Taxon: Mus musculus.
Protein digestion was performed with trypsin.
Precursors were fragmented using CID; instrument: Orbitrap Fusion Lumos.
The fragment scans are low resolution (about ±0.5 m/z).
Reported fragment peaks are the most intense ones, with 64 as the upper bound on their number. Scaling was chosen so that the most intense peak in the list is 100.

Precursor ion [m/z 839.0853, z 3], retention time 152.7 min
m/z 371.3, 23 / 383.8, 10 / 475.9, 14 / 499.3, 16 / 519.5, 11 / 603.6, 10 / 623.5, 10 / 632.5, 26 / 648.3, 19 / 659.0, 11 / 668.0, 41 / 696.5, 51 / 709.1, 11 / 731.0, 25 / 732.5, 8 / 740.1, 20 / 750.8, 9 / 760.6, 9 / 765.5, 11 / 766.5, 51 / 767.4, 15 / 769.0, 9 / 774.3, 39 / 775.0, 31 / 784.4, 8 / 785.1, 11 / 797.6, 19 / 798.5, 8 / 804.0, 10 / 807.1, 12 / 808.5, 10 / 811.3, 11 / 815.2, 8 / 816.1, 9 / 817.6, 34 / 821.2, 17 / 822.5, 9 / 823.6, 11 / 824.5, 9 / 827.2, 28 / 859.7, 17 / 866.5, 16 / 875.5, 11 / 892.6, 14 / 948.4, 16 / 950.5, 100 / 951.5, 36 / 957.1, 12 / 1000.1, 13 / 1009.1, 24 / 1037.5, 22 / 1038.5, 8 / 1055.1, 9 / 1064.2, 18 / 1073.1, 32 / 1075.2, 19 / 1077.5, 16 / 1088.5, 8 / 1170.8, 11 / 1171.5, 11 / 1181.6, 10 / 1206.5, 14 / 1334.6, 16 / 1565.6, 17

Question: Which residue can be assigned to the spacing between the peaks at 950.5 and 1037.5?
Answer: The gap equals 87.0 and corresponds to serine (S), which has a residue mass of 87.0.

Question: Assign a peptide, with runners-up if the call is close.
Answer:
1) (tmt)-AAFEWNEEGAGSSPSPGLQPVR 0.99

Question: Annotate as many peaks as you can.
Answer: y3 at 371.3; y4 at 499.3; y7 at 766.5; y7^2 at 383.8; y9 at 950.5; y9^2 at 475.9; y10 at 1037.5; y10^2 at 519.5; y12 at 1181.6; y16^2 at 784.4; b4 at 648.3; b6 at 948.4; b7 at 1077.5; b8 at 1206.5; b10 at 1334.6; b10^2 at 668.0; b11^2 at 696.5; b12^2 at 740.1; b13 at 1565.6; b15^2 at 875.5; b18^2 at 1009.1; b19^2 at 1073.1; b21^2 at 1171.5; b12-18^2 at 731.0; b13-18^2 at 774.3; b15-18^2 at 866.5; b18-18^2 at 1000.1; b19-18^2 or y20-17^2 at 1064.2; y7 iso1 at 767.4; y9 iso1 at 951.5; y10 iso1 at 1038.5